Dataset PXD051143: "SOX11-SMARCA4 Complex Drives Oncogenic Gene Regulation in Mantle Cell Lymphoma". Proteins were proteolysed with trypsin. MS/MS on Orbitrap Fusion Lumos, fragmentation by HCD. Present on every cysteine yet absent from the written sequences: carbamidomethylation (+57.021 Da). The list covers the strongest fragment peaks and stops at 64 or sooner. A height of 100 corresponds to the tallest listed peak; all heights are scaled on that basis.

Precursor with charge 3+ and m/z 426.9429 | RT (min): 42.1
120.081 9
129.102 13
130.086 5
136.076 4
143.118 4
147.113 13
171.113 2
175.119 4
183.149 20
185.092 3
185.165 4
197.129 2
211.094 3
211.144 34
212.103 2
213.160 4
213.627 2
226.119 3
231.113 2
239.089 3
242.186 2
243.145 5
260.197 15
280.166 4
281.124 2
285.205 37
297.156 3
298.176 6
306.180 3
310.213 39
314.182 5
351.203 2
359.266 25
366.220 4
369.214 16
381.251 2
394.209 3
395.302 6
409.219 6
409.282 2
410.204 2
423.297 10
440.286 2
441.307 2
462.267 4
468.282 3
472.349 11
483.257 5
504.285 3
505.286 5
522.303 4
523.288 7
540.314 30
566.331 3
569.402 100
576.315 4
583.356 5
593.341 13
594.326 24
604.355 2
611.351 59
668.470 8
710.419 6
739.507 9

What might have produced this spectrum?
KNPSIAVPIVLK, probability 0.99

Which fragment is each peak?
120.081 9 unknown
129.102 13 y1-H2O
130.086 5 y1-NH3
136.076 4 unknown
143.118 4 AV-CO internal
147.113 13 y1
171.113 2 AV internal
175.119 4 unknown
183.149 20 PI-CO internal
185.092 3 PS internal
185.165 4 IV-CO internal
197.129 2 VP internal
211.094 3 unknown
211.144 34 PI internal
212.103 2 NP internal
213.160 4 IV internal
213.627 2 unknown
226.119 3 b2-NH3
231.113 2 unknown
239.089 3 unknown
242.186 2 y2-H2O
243.145 5 b2
260.197 15 y2
280.166 4 PSI-H2O internal
281.124 2 unknown
285.205 37 y5^2
297.156 3 unknown
298.176 6 PSI internal
306.180 3 b6^2
310.213 39 VPI internal
314.182 5 unknown
351.203 2 unknown
359.266 25 y3
366.220 4 unknown
369.214 16 PSIA internal
381.251 2 IAVP internal
394.209 3 unknown
395.302 6 unknown
409.219 6 b4-H2O
409.282 2 VPIV internal
410.204 2 b4-NH3
423.297 10 PIVL internal
440.286 2 unknown
441.307 2 unknown
462.267 4 unknown
468.282 3 PSIAV internal
472.349 11 y4
483.257 5 unknown
504.285 3 unknown
505.286 5 unknown
522.303 4 b5-H2O
523.288 7 b5-NH3
540.314 30 b5
566.331 3 unknown
569.402 100 y5
576.315 4 unknown
583.356 5 a6
593.341 13 b6-H2O
594.326 24 b6-NH3
604.355 2 unknown
611.351 59 b6
668.470 8 y6
710.419 6 b7
739.507 9 y7

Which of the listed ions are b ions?
b2, b5, b6 and b7.

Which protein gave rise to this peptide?
Paired amphipathic helix protein Sin3a (SIN3A, Q96ST3), residues 686 to 697.

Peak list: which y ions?
y1, y2, y3, y4, y5, y6 and y7.